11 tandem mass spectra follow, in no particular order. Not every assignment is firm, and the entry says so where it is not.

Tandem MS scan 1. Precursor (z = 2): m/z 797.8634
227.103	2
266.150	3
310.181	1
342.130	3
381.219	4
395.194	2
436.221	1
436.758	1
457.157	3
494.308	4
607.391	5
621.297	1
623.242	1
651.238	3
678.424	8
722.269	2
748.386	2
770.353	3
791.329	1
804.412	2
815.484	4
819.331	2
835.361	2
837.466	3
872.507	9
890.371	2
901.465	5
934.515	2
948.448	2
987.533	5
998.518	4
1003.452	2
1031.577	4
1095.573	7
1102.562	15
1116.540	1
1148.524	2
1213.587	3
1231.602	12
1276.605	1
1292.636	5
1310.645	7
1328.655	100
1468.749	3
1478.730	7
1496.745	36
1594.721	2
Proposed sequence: S[+79.9663]VPEDDGHALLAER[+6.0201] (prob. 99%)
Source protein: A-kinase anchor protein 12 (AKAP12, Q02952)
Position in protein: 1674-1687
Peak identities: internal PE 227.103, b3-H3PO4 266.150, y2 310.181, internal PED 342.130, y3 381.219, b4-H3PO4 395.194, y8(2+) 436.758, internal PEDD 457.157, y4 494.308, y5 607.391, internal PEDDGH 651.238, y6 678.424, y7 815.484, b8-H3PO4 819.331, y8 872.507, b9-H3PO4 890.371, y9 987.533, b10-H3PO4 1003.452, y10 1102.562, b11-H3PO4 1116.540, y11-H2O 1213.587, y11 1231.602, y12-H2O 1310.645, y12 1328.655, parent 1594.721

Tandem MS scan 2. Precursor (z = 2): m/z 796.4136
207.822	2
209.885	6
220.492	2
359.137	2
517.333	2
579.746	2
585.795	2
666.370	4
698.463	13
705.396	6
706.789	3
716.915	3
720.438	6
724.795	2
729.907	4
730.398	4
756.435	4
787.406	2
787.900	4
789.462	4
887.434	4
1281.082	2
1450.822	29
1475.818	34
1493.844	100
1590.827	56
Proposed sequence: R[+6.0201]QHR[+6.0201]DS[+79.9663]PEILSR[+6.0201] (prob. 90%)
Source protein: Alsin (ALS2, Q96Q42)
Position in protein: 1330-1341
Peak identities: y11-H3PO4(2+) 666.370, b5 705.396, y6 720.438, parent-H2O(2+) 787.406, parent-NH3(2+) 787.900, y7-H3PO4 789.462, y7 887.434

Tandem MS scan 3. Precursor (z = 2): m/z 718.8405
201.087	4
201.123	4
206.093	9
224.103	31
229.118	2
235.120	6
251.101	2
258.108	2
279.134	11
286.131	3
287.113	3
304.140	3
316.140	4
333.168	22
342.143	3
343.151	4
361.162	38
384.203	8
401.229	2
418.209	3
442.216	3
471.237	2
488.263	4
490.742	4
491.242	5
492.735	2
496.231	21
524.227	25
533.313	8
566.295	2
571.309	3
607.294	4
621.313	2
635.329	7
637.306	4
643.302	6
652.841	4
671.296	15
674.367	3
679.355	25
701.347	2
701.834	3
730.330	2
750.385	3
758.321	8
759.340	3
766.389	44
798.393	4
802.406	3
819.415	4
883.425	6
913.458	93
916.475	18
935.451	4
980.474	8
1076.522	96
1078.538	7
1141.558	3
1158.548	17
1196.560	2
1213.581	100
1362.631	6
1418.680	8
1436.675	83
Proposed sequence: unidentified

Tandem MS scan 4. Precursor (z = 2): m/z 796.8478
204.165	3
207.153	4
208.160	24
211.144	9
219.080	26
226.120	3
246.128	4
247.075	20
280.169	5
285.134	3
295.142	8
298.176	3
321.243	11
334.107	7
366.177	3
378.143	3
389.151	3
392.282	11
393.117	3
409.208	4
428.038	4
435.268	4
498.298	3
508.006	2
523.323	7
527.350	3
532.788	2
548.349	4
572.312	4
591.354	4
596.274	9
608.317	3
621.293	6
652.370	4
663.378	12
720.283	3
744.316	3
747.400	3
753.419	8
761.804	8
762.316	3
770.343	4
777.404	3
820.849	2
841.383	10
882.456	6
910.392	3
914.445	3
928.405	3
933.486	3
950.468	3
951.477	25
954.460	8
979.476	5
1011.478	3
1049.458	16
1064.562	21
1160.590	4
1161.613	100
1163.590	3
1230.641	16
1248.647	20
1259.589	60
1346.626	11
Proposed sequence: DMSPLS[+79.9663]ETEMALGK[+4.0251] (prob. 99%)
Source protein: Microtubule-associated protein 4 (MAP4, P27816)
Position in protein: 505-518
Peak identities: y2 208.160, internal PL 211.144, a2 219.080, b2 247.075, internal SPL-H2O 280.169, internal SPL 298.176, y3 321.243, b3 334.107, internal PLS[+79.9663] 378.143, y4 392.282, y5 523.323, y10-H3PO4(2+) 532.788, y11-H2O(2+) 621.293, y6 652.370, y7 753.419, y8 882.456, y9-H3PO4 951.477, y9 1049.458, y10-H3PO4 1064.562, y11-H3PO4 1161.613, y12-H3PO4 1248.647, y11 1259.589, y12 1346.626

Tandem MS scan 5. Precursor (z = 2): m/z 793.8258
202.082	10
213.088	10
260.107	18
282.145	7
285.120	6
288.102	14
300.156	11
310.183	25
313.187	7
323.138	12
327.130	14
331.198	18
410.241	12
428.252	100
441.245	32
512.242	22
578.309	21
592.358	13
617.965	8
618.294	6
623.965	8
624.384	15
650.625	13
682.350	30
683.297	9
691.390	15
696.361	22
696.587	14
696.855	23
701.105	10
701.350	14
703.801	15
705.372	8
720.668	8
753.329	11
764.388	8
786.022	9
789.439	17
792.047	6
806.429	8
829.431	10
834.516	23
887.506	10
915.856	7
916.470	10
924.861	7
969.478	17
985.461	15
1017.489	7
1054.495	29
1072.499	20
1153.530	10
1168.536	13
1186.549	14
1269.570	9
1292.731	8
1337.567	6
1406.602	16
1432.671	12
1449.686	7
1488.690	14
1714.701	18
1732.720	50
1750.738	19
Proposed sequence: NSTNSS[+79.9663]SFGLSDER[+6.0201] (prob. 55%); alternatively NSTNSSS[+79.9663]FGLSDER[+6.0201] (prob. 25%)
Localization is not certain.
Source protein: Mitochondrial fission regulator 2 (MTFR2, Q6P444)
Position in protein: 167-180
Peak identities (top candidate): b2 202.082, b3-H2O 285.120, y2 310.183, y4 512.242, y6 682.350, y9-H3PO4 985.461, y10-H3PO4 1072.499, y11-H3PO4 1186.549

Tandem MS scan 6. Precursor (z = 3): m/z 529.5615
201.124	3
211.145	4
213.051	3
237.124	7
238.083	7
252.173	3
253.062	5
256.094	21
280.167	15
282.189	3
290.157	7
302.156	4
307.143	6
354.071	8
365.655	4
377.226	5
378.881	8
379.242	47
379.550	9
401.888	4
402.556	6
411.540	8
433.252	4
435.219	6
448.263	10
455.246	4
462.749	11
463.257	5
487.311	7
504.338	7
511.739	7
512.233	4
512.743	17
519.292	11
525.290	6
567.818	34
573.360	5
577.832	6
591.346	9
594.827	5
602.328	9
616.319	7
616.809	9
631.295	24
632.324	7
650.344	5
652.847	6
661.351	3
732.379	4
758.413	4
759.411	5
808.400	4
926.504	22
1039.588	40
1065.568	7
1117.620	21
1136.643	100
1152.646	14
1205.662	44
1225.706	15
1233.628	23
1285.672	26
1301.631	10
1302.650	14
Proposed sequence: unidentified

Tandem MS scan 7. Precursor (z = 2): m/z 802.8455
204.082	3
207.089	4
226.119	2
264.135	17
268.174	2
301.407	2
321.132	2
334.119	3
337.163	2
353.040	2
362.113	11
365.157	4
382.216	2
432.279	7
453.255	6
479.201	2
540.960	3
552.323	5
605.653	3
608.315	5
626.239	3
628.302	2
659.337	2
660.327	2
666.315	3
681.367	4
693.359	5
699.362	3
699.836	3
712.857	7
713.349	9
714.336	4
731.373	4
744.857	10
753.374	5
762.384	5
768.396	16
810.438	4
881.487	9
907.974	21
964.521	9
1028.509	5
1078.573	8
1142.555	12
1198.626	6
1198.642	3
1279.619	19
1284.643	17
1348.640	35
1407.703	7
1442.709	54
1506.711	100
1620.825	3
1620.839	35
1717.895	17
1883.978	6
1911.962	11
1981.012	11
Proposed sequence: T[+79.9663]GSHNM[+15.9949]LSEVANSR[+6.0201] (prob. 80%); alternatively TGS[+79.9663]HNM[+15.9949]LSEVANSR[+6.0201] (prob. 15%)
Localization is not certain.
Source protein: Protein phosphatase 1 regulatory subunit 12B (PPP1R12B, O60237)
Position in protein: 445-458
Peak identities (top candidate): y2 268.174, b4-H3PO4 365.157, y3 382.216, y4 453.255, b5-H3PO4 479.201, y5 552.323, b6-H3PO4 626.239, y6 681.367, y7 768.396, y8 881.487, y9-CH4SO 964.521, y9 1028.509, y10 1142.555, y11 1279.619, y12-H2O 1348.640

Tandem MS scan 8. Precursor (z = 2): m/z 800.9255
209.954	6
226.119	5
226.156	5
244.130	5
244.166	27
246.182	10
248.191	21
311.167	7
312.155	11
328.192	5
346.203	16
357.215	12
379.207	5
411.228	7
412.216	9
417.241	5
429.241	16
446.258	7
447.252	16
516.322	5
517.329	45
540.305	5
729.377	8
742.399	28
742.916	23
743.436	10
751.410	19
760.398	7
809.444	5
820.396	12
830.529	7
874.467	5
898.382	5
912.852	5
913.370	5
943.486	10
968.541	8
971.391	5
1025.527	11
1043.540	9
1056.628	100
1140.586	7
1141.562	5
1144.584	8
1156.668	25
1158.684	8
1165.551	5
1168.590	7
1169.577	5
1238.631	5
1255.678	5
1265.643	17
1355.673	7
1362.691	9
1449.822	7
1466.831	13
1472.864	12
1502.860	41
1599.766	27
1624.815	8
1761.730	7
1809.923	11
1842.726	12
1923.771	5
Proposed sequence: S[+79.9663]SGK[+4.0251]TPETLVPTAPK[+4.0251] (prob. 55%); alternatively SSGK[+4.0251]T[+79.9663]PETLVPTAPK[+4.0251] (prob. 10%)
Localization is not certain.
Peak identities (top candidate): y2 248.191, b4-H3PO4 346.203, b5-H3PO4 447.252, y5 517.329, internal PETLV 540.305, y8 830.529, y10 1056.628, b13-H3PO4 1255.678

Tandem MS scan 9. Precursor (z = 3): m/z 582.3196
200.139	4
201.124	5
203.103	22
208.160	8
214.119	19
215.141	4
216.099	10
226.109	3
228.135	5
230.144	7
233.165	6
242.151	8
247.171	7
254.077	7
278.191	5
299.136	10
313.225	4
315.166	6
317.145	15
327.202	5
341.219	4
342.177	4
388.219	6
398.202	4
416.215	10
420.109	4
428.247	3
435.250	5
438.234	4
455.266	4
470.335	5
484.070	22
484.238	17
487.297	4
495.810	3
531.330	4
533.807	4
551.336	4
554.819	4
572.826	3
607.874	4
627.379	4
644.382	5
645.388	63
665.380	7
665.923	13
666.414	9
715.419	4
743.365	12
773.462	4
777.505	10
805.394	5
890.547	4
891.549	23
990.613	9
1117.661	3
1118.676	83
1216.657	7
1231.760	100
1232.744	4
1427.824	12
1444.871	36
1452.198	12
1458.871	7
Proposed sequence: TTNVLGAVNK[+4.0251]PLS[+79.9663]SAGK[+4.0251] (prob. 60%); alternatively TTNVLGAVNK[+4.0251]PLSS[+79.9663]AGK[+4.0251] (prob. 40%)
Localization is not certain.
Source protein: Sister chromatid cohesion protein PDS5 homolog B (PDS5B, Q9NTI5)
Position in protein: 1127-1143
Peak identities (top candidate): b2 203.103, y2 208.160, internal NV 214.119, internal TN 216.099, internal GAV 228.135, internal LGA 242.151, internal NK[+4.0251] 247.171, b3-H2O 299.136, internal TNV 315.166, b3 317.145, internal NVL 327.202, internal VLGA 341.219, internal GAVN 342.177, a4 388.219, b4-H2O 398.202, b4 416.215, y5-H3PO4 435.250, y10-H3PO4(2+) 495.810, y11-H3PO4(2+) 531.330, y7-H3PO4 645.388, y13(2+) 665.380, y14-H3PO4(2+) 665.923, y7 743.365, y16-H3PO4(2+) 773.462, y8-H3PO4 777.505, y9-H3PO4 891.549, y10-H3PO4 990.613, y12-H3PO4 1118.676, y12 1216.657, y13-H3PO4 1231.760, y15-H3PO4 1444.871

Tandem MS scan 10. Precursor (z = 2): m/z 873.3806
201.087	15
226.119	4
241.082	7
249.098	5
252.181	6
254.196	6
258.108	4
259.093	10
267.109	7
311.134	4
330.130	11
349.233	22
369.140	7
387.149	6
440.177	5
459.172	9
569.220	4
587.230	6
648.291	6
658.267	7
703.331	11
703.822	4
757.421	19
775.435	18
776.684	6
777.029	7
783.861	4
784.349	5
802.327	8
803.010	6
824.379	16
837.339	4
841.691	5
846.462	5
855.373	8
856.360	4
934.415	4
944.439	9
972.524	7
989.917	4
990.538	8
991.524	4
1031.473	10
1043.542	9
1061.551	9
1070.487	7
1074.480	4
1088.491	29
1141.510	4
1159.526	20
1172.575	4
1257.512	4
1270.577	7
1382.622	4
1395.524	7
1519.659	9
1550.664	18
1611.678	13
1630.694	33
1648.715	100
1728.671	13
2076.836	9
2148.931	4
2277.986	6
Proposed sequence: AEEEQAGSAPGAGS[+79.9663]TATK[+4.0251] (prob. 45%); alternatively AEEEQAGSAPGAGST[+79.9663]ATK[+4.0251] (prob. 35%); alternatively AEEEQAGSAPGAGSTAT[+79.9663]K[+4.0251] (prob. 15%)
Localization is not certain.
Source protein: Rho GTPase-activating protein 45 (ARHGAP45, Q92619)
Position in protein: 426-443
Peak identities (top candidate): b2 201.087, internal APG 226.119, b3 330.130, internal EEQ-H2O 369.140, internal EEQ 387.149, b4 459.172, b5-H2O 569.220, b5 587.230, y6 648.291, b6 658.267, b8 802.327, y10-H3PO4 846.462, y10 944.439, y11 1031.473, y13-H3PO4 1061.551, y12-H2O 1070.487, y12 1088.491, y13-H2O 1141.510, y13 1159.526

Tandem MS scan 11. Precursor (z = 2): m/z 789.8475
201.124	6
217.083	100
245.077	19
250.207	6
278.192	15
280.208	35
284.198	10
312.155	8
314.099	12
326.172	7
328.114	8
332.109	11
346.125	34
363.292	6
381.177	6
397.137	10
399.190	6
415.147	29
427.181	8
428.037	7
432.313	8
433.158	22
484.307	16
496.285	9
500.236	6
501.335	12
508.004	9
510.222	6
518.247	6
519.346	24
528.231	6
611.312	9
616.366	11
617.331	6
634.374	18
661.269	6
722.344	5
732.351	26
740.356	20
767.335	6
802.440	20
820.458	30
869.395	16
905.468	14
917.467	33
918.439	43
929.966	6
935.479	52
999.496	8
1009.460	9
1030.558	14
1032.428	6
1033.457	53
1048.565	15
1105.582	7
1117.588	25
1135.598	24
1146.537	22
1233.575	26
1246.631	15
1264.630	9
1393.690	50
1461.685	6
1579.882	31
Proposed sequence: TDESLDWDSS[+79.9663]LVK[+4.0251] (prob. 90%); alternatively TDESLDWDS[+79.9663]SLVK[+4.0251] (prob. 10%)
Localization is not certain.
Source protein: Rac GTPase-activating protein 1 (RACGAP1, Q9H0H5)
Position in protein: 161-173
Peak identities (top candidate): internal SL 201.124, b2 217.083, internal DE 245.077, y2 250.207, internal DES-H2O 314.099, b3-H2O 328.114, internal DES 332.109, b3 346.125, y3 363.292, b4-H2O 415.147, y4-H3PO4 432.313, b4 433.158, y5-H3PO4 519.346, b5-H2O 528.231, y6-H3PO4 634.374, b6 661.269, y6 732.351, y7-H3PO4 820.458, y8-H3PO4 935.479, y8 1033.457, y9-H3PO4 1048.565, y10-H3PO4 1135.598, y9 1146.537, y10 1233.575, y11-H3PO4 1264.630

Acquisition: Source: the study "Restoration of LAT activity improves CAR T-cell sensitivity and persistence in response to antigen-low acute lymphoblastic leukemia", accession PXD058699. Taxon: Homo sapiens. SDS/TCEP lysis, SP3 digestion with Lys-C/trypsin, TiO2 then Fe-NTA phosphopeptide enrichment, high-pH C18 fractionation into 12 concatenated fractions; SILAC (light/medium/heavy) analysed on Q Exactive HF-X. Enzymatic digestion was performed using trypsin. Data acquired on Q Exactive HF-X. Peaks come from MaxQuant's processed lists, in which most multiply charged fragments are given as 1+.